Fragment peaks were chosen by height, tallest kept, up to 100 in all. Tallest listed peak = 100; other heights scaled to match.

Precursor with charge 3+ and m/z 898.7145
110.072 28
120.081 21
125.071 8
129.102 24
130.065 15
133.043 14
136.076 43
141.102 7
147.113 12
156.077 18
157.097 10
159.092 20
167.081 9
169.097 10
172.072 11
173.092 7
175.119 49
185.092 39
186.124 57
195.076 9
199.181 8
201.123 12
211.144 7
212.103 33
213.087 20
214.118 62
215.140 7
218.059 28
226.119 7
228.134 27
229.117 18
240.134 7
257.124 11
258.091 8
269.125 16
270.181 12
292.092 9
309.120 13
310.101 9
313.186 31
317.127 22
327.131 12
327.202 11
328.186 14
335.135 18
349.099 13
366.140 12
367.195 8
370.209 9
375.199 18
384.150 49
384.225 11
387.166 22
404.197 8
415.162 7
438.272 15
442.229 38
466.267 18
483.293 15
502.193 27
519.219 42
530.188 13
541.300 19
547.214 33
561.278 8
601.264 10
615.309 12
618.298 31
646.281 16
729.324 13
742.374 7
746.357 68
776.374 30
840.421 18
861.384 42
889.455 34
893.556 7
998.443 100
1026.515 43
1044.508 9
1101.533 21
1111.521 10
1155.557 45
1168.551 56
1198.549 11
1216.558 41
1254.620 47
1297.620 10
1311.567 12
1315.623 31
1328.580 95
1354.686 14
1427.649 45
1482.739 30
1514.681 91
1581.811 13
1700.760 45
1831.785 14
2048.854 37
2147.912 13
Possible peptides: {"DPNGYVGC[Carbamidomethyl]MWSVC[Carbamidomethyl]GIHDQGWAER": "99%"}
PTMs: carbamidomethylation on C8 and carbamidomethylation on C13
Calculated mass: 2693.1210 Da
Explained intensity: 56%
Ion assignments:
- 998.44: y_8
- 1328.58: y_11
- 1514.68: y_13
- 746.36: y_6
- 1168.55: y_10
- 384.15: b_4
- 175.12: y_1
- 1700.76: y_14
- 1427.65: y_12
- 136.08: imm(Y)
- 861.38: y_7
- 519.22: a_5
- 185.09: a_2
- 2048.85: y_17
- 547.21: b_5
- 212.10: int. PN
- 618.30: y_5
- 110.07: imm(H)
- 218.06: int. GC[Carbamidomethyl]
- 129.10: int. VG-CO
- 317.13: int. VGC[Carbamidomethyl]
- 387.17: int. WAE
- 159.09: imm(W)
- 213.09: b_2
- 335.14: int. NGY
- 375.20: y_3
- 269.13: int. PNG
- 646.28: b_6
- 1831.79: y_15
- 133.04: imm(C(cam))
- 2147.91: y_18
- 349.10: int. GC[Carbamidomethyl]M
- 530.19: b_5-NH3
- 309.12: b_3-H2O
- 729.32: y_6-NH3
- 366.14: b_4-H2O
- 327.13: b_3
- 172.07: int. NG
- 157.10: int. VG
- 1111.52: y_9
- 195.08: b_2-H2O
- 310.10: b_3-NH3
- 561.28: y_4

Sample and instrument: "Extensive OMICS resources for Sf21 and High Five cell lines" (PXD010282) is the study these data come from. Organisms in this study: Spodoptera frugiperda and Trichoplusia ni. Digested with trypsin. These are deconvoluted peaks, so an ion of higher charge, the precursor included, can appear at its 1+ m/z.